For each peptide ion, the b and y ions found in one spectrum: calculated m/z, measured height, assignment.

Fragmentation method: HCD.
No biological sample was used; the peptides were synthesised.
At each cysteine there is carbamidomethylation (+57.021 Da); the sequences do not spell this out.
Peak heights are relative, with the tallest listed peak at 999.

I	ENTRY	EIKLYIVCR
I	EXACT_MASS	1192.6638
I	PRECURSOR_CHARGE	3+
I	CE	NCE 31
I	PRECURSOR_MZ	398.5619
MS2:
175.119;180 <y1>
217.613;40 <y3++>
335.150;490 <y2>
371.229;10 <b3>
434.218;999 <y3>
484.313;40 <b4>
547.302;210 <y4>
647.376;50 <b5>
710.365;50 <y5>
823.449;30 <y6>

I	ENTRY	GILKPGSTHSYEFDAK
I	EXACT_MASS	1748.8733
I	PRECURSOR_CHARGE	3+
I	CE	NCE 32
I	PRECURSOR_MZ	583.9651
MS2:
147.113;230 <y1>
171.113;230 <b2>
218.150;719 <y2>
284.197;90 <b3>
333.177;60 <y3>
412.292;10 <b4>
446.256;60 <b9++>
489.772;70 <b10++>
498.725;80 <y8++>
549.249;40 <y9++>
571.304;20 <b11++>
592.765;40 <y10++>
609.288;60 <y5>
621.275;60 <y11++>
635.825;70 <b12++>
653.398;10 <b7>
669.802;999 <y12++>
709.359;10 <b13++>
733.849;170 <y13++>
754.446;80 <b8>
766.873;160 <b14++>
772.351;100 <y6>
790.391;70 <y14++>
802.391;20 <b15++>
859.383;280 <y7>
891.505;10 <b9>
996.442;50 <y8>
1097.490;10 <y9>
1184.522;10 <y10>
1241.543;20 <y11>
1338.596;60 <y12>

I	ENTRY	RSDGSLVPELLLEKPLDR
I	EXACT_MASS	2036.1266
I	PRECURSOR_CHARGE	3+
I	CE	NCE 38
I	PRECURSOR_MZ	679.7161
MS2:
175.119;589 <y1>
244.140;20 <b2>
250.645;10 <y4++>
290.146;60 <y2>
314.692;30 <y5++>
358.190;50 <b7++>
359.167;230 <b3>
403.230;30 <y3>
406.717;30 <b8++>
416.189;20 <b4>
435.756;50 <y7++>
471.238;20 <b9++>
492.298;50 <y8++>
500.283;749 <y4>
503.221;260 <b5>
527.780;20 <b10++>
548.840;30 <y9++>
584.322;10 <b11++>
616.305;799 <b6>
628.378;539 <y5>
661.888;50 <y11++>
715.373;999 <b7>
757.420;490 <y6>
870.504;559 <y7>
941.469;699 <b9>
983.588;290 <y8>
1054.553;240 <b10>
1096.672;120 <y9>
1167.637;100 <b11>
1225.715;60 <y10>
1280.721;20 <b12>
1322.768;200 <y11>
1409.763;20 <b13>

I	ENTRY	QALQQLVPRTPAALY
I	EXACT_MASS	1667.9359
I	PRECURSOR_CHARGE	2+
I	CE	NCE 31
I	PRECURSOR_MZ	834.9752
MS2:
182.081;40 <y1>
200.103;200 <b2>
295.165;110 <y2>
313.187;330 <b3>
396.224;20 <y7++>
441.246;130 <b4>
534.292;50 <y5>
569.304;60 <b5>
635.340;10 <y6>
652.378;20 <b12++>
678.885;70 <y12++>
682.388;70 <b6>
687.896;30 <b13++>
735.427;50 <y13++>
744.438;10 <b14++>
781.457;60 <b7>
791.441;30 <y7>
888.494;999 <y8>
987.562;280 <y9>
1034.611;20 <b9>
1100.646;210 <y10>
1135.658;20 <b10>
1228.705;190 <y11>
1303.748;10 <b12>
1356.763;120 <y12>
1374.785;40 <b13>
1469.848;50 <y13>

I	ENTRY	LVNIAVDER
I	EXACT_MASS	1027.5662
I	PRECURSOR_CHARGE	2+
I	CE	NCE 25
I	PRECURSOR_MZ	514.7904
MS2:
175.119;20 <y1>
213.160;360 <b2>
304.162;140 <y2>
327.203;350 <b3>
408.714;60 <y7++>
419.188;80 <y3>
440.287;90 <b4>
458.248;30 <y8++>
511.324;40 <b5>
518.257;180 <y4>
589.294;719 <y5>
610.392;10 <b6>
702.378;190 <y6>
816.421;999 <y7>
915.489;60 <y8>

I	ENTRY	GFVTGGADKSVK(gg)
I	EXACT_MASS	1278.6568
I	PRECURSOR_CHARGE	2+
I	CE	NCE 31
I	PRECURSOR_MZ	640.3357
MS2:
205.097;599 <b2>
261.156;470 <y1>
304.166;320 <b3>
360.224;70 <y2>
381.211;10 <y6++>
405.213;190 <b4>
409.722;20 <y7++>
438.233;30 <y8++>
447.256;70 <y3>
462.235;30 <b5>
488.757;150 <y9++>
519.256;10 <b6>
538.291;80 <y10++>
575.351;110 <y4>
590.293;20 <b7>
611.825;40 <y11++>
690.378;140 <y5>
705.320;10 <b8>
761.415;160 <y6>
818.437;310 <y7>
833.415;20 <b9>
875.458;829 <y8>
920.447;70 <b10>
976.506;999 <y9>
1019.516;140 <b11>
1075.574;110 <y10>

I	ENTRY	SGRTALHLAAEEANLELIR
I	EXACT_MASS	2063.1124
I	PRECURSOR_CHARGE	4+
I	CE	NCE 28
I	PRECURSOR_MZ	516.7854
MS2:
175.119;140 <y1>
288.203;190 <y2>
322.211;40 <y5++>
362.198;100 <b7++>
369.868;20 <b11+++>
379.232;20 <y6++>
401.287;729 <y3>
412.883;20 <b12+++>
418.741;60 <b8++>
454.259;140 <b9++>
489.778;250 <b10++>
530.330;769 <y4>
554.299;519 <b11++>
586.331;40 <b6>
618.820;999 <b12++>
643.414;310 <y5>
654.339;659 <b13++>
711.360;739 <b14++>
723.390;60 <b7>
757.457;120 <y6>
767.902;80 <b15++>
832.424;40 <b16++>
836.474;40 <b8>
907.511;40 <b9>
978.548;20 <b10>
1107.591;20 <b11>

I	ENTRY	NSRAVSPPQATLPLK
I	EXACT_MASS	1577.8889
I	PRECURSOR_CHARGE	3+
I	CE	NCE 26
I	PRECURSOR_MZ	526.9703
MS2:
147.113;50 <y1>
308.164;40 <b6++>
356.690;340 <b7++>
357.250;180 <y3>
405.217;160 <b8++>
429.220;20 <b4>
434.269;130 <y8++>
469.246;100 <b9++>
470.334;50 <y4>
482.795;939 <y9++>
504.765;70 <b10++>
526.311;70 <y10++>
528.289;160 <b5>
555.289;20 <b11++>
571.381;130 <y5>
615.321;999 <b6>
642.419;370 <y6>
689.414;20 <y13++>
732.930;10 <y14++>
770.477;200 <y7>
867.530;539 <y8>
937.485;20 <b9>
964.583;30 <y9>

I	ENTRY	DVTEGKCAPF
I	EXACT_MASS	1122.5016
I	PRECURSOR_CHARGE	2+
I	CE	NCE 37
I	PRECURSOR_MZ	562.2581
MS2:
166.086;180 <y1>
215.103;350 <b2>
263.139;999 <y2>
316.150;90 <b3>
334.176;40 <y3>
445.193;30 <b4>
494.207;20 <y4>
502.214;30 <b5>
622.302;40 <y5>
679.323;190 <y6>
790.340;120 <b7>
808.366;50 <y7>
861.377;80 <b8>
909.413;50 <y8>